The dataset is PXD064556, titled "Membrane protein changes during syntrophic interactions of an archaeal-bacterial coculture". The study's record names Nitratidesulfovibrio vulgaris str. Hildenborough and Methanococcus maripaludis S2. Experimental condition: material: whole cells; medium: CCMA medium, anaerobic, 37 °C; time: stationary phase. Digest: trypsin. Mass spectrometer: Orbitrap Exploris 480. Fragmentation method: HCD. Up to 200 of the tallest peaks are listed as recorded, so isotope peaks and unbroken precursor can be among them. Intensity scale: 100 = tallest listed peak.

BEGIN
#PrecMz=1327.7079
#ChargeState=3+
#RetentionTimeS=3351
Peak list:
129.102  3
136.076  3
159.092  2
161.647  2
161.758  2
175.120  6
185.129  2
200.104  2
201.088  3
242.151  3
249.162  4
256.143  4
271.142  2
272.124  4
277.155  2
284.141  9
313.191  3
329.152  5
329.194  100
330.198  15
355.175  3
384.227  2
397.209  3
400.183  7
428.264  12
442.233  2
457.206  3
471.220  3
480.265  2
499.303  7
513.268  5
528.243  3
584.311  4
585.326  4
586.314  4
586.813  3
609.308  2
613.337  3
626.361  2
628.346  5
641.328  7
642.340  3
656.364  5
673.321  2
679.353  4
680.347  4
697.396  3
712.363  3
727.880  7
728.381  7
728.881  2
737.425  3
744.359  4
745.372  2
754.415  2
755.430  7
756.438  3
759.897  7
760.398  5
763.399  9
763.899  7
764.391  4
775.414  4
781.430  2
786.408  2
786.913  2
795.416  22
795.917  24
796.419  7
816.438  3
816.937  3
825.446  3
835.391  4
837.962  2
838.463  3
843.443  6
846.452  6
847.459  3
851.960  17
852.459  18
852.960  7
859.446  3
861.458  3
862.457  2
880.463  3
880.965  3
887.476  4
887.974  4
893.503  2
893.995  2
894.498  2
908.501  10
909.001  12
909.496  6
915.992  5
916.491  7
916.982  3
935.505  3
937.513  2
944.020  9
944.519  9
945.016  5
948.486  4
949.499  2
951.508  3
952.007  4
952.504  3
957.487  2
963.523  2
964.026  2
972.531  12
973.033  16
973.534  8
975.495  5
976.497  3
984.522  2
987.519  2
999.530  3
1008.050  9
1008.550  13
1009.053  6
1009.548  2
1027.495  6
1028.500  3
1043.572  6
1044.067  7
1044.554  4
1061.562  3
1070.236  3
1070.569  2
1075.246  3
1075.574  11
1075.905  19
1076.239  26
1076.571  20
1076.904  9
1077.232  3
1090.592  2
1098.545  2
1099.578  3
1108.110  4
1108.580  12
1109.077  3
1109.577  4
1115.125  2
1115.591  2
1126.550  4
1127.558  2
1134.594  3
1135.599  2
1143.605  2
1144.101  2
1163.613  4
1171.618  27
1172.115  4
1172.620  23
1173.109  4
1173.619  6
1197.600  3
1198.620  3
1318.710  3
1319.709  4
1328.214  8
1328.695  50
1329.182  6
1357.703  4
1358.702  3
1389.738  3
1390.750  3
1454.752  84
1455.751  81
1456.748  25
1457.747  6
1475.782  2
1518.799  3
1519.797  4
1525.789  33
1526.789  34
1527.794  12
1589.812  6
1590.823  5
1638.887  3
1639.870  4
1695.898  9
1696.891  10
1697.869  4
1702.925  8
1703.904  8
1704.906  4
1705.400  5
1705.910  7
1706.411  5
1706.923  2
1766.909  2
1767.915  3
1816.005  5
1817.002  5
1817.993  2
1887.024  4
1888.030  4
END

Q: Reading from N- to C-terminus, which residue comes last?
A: Arginine, symbol R.

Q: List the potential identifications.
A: LAASLEAVSEHPLAEAILAGAAEAGIAPWPVEAFEAVPGR, 0.99

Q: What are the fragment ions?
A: 159.092 immonium W, 175.120 y1, 185.129 b2, 200.104 int. AGA, 201.088 int. EA, 242.151 int. LAG, 271.142 int. AGAA, 272.124 int. AEA, 284.141 int. PW, 313.191 int. LAGA, 329.194 y3, 330.198 y3 isotope, 397.209 int. PVEA, 428.264 y4, 480.265 int. PWPV, 499.303 y5, 585.326 b6, 586.314 y11++, 586.813 y11++ isotope, 609.308 int. PWPVE, 628.346 y6, 656.364 b7, 673.321 int. PVEAFE, 679.353 y12++, 680.347 int. PWPVEA, 727.880 y13++, 728.381 y13++ isotope, 728.881 y13++ 2nd isotope, 737.425 b8-H2O, 755.430 b8, 756.438 b8 isotope, 759.897 b15++, 760.398 b15++ isotope, 763.399 y14++, 763.899 y14++ isotope, 775.414 y7, 786.408 b16-H2O++, 786.913 b16-H2O++ isotope, 795.416 b16++, 795.917 b16++ isotope, 796.419 b16++ 2nd isotope, 846.452 y8, 847.459 y8 isotope, 851.960 b17++, 852.459 b17++ isotope, 852.960 b17++ 2nd isotope, 908.501 b18++, 909.001 b18++ isotope, 909.496 b18++ 2nd isotope, 944.020 b19++, 944.519 b19++ isotope, 945.016 b19++ 2nd isotope, 948.486 y18++, 957.487 y9-H2O, 963.523 b20-H2O++, 964.026 b20-H2O++ isotope, 972.531 b20++, 973.033 b20++ isotope, 973.534 b20++ 2nd isotope, 975.495 y9, 976.497 y9 isotope, 1008.050 b21++, 1008.550 b21++ isotope, 1009.053 b21++ 2nd isotope, 1009.548 b21++ 3rd isotope, 1043.572 b22++, 1044.067 b22++ isotope, 1108.580 b11, 1109.577 b11 isotope, 1134.594 b24-H2O++, 1143.605 b24++, 1144.101 b24++ isotope, 1171.618 y11, 1172.620 y11 isotope, 1173.619 y11 2nd isotope, 1318.710 b13, 1319.709 b13 isotope, 1357.703 y12, 1358.702 y12 isotope, 1389.738 b14, 1390.750 b14 isotope, 1454.752 y13, 1455.751 y13 isotope, 1456.748 y13 2nd isotope, 1457.747 y13 3rd isotope, 1518.799 b15, 1519.797 b15 isotope, 1525.789 y14, 1526.789 y14 isotope, 1527.794 y14 2nd isotope, 1589.812 b16, 1590.823 b16 isotope, 1638.887 y15, 1695.898 y16, 1696.891 y16 isotope, 1702.925 b17, 1816.005 b18, 1817.002 b18 isotope, 1817.993 b18 2nd isotope, 1887.024 b19, 1888.030 b19 isotope

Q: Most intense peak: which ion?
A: The peak at m/z 329.194 comes from y3, that is, the last 3 residues (PGR), charge 1+.